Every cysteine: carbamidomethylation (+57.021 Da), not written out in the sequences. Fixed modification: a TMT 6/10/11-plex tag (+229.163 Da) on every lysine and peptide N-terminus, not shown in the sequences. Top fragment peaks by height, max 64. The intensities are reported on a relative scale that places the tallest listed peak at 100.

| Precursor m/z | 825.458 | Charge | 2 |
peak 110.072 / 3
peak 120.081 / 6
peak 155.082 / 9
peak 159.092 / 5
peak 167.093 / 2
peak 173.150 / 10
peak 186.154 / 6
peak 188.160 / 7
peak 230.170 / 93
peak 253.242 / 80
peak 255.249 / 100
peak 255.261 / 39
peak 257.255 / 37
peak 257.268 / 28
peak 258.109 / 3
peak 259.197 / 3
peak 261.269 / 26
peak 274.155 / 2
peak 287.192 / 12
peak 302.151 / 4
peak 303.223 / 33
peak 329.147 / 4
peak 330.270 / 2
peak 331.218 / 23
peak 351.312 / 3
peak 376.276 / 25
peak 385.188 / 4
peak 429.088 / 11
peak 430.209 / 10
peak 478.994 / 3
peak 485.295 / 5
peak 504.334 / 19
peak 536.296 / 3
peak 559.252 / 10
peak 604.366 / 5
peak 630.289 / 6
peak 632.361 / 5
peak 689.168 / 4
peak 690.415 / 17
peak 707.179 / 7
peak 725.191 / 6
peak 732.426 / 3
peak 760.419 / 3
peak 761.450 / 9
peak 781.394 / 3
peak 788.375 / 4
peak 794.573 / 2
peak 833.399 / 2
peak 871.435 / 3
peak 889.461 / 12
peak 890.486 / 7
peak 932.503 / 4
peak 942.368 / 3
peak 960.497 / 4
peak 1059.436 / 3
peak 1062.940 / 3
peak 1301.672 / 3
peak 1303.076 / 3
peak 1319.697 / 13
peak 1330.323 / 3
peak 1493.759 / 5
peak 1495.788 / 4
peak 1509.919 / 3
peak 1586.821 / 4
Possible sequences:
- TPGFQEAWQK (near certain)
Modifications: only the fixed ones
Calculated mass: 1648.8979 Da
Bonds covered: 8 of 9
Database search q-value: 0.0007
Measured neutral mass: 1648.901 Da
Termini: one end was not made by the enzyme
Residues the ladder does not order: P2-G3
Annotated peaks: y(1) 376.276, y(2) 504.334, y(3) 690.415, y(4) 761.450, y(5) 890.486, y(9) 1319.697, b(1) 331.218, b(3) 485.295, b(4) 632.361, b(5) 760.419, b(6) 889.461, b(7) 960.497, a(1) 303.223, a(4) 604.366, a(5) 732.426, a(7) 932.503, PGF internal 302.151, QEA internal 329.147, PGFQ internal 430.209, PGFQE internal 559.252, PGFQEA internal 630.289, imm F 120.081, imm W 159.092, cleaved tag 230.170

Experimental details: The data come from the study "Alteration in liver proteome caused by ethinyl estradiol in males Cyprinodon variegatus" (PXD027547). Species: Cyprinodon variegatus. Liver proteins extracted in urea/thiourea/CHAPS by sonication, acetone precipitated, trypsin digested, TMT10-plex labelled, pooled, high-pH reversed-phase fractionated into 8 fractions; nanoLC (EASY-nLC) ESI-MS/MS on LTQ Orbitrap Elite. Enzyme used for proteolysis: trypsin. Note that the instrument was LTQ Orbitrap Elite.